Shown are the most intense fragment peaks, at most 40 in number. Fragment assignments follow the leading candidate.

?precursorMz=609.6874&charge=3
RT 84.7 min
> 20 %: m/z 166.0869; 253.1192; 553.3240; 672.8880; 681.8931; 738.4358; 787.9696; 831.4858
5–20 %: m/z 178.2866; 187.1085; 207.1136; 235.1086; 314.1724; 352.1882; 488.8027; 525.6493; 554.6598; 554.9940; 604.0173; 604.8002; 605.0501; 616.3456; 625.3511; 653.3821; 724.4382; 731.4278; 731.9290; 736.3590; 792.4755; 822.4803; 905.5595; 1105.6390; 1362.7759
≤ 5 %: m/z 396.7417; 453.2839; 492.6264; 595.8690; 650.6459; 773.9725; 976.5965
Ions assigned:
ion	m/z
y1	166.09
int(VS)	187.11
y2-H2O	235.11
y2	253.12
int(LAE)	314.17
y3	352.19
b7^2+	396.74
b8^2+	453.28
b9^2+	488.80
b10^2+	553.32
b12^2+	653.38
b13-H2O^2+	672.89
b13^2+	681.89
b14^2+	738.44
b15^2+	787.97
b7	792.48
b16-H2O^2+	822.48
b16^2+	831.49
b8	905.56
b9	976.60
b10	1105.64
b13	1362.78
Candidate: RPKEPAILAEISGIVSF
P(correct): 99%
Chemical formula: C84H139N21O24
Calculated mass: 1826.0302 Da
Protein: DNA-directed RNA polymerase subunit beta' (rpoC, P0A8T8)
Organism: Escherichia coli
Precursor neutral mass: 1826.040 Da
Specificity: one end was not made by the enzyme

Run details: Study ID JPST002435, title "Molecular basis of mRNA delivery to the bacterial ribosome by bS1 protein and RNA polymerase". Material from Escherichia coli was analysed. Experimental condition: fraction: peptide SEC fraction 8. Protease for the digest: trypsin. Fragmentation by HCD; spectra measured on Orbitrap Fusion Lumos.